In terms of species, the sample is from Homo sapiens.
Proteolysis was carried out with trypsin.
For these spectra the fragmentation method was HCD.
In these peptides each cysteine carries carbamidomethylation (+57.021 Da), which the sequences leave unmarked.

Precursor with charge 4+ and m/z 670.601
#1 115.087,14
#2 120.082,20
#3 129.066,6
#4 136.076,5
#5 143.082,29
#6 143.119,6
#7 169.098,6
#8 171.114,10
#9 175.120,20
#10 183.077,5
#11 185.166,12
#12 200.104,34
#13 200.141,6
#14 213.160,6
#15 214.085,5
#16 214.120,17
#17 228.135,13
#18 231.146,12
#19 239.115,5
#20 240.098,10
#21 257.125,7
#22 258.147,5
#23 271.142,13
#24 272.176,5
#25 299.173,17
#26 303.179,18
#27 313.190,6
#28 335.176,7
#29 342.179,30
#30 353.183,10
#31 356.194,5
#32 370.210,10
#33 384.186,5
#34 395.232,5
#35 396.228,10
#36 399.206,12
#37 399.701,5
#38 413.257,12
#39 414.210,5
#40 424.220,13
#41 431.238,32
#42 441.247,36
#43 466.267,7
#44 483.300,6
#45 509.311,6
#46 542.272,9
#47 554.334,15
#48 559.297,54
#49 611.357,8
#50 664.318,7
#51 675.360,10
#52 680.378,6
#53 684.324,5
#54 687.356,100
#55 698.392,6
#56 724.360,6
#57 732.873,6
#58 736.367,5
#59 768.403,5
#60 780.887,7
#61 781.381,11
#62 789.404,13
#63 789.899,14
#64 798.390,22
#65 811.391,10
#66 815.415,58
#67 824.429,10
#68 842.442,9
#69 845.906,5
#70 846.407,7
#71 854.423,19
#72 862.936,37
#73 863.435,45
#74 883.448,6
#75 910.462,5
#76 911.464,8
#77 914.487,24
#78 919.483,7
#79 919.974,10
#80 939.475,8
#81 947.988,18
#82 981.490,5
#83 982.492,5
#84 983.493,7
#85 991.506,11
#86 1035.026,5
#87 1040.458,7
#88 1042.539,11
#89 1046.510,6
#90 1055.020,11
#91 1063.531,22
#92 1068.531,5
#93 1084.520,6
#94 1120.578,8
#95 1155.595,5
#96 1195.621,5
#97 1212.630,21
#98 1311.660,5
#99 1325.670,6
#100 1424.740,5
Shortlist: {"AAAQVLGSSGLFNNHGLQVQQQQQR": "99%"}
Chemical formula: C113H183N39O37
Matched intensity: 75%
Protein match: Succinate--CoA ligase [ADP-forming] subunit beta, mitochondrial (SUCLA2, Q9P2R7)
Position in protein: 27-51
Species: Homo sapiens
Precursor neutral mass: 2678.375 Da
Order not shown by the fragments: H15-L17
Ions assigned: 687.356 = y5; 815.415 = y6; 559.297 = y4; 863.435 = y14²⁺+i; 862.936 = y14²⁺; 441.247 = b5; 200.104 = internal AQ; 431.238 = y3; 342.179 = b4; 143.082 = b2; 914.487 = y7; 798.390 = y6-NH3; 1063.531 = y19²⁺; 120.082 = imm. F; 175.120 = y1; 854.423 = y14-NH3²⁺; 303.179 = y2; 947.988 = y16²⁺; 214.120 = b3; 299.173 = internal AQV; 554.334 = b6; 115.087 = a2; 789.899 = y13²⁺+i; 424.220 = b5-NH3; 271.142 = internal AAQ; 228.135 = internal QV; 789.404 = y13²⁺; 185.166 = internal VL-CO; 1042.539 = y8; 1055.020 = y19-NH3²⁺; 991.506 = y17²⁺; 171.114 = internal LG; 675.360 = y11²⁺; 824.429 = b10-H2O; 370.210 = internal AAQV; 542.272 = y4-NH3; 842.442 = b10; 939.475 = y16-NH3²⁺; 611.357 = b7; 257.125 = internal QQ; 780.887 = y13-NH3²⁺; 919.483 = y15²⁺; 883.448 = b18²⁺; 680.378 = b8-H2O; 213.160 = internal VL; 698.392 = b8; 143.119 = internal LG-CO; 200.141 = internal QV-CO; 1195.621 = y10-NH3; 982.492 = y17-H2O²⁺; 356.194 = internal QVQ; 399.701 = y6-NH3²⁺; 414.210 = y3-NH3; 1035.026 = y18²⁺; 258.147 = internal LGS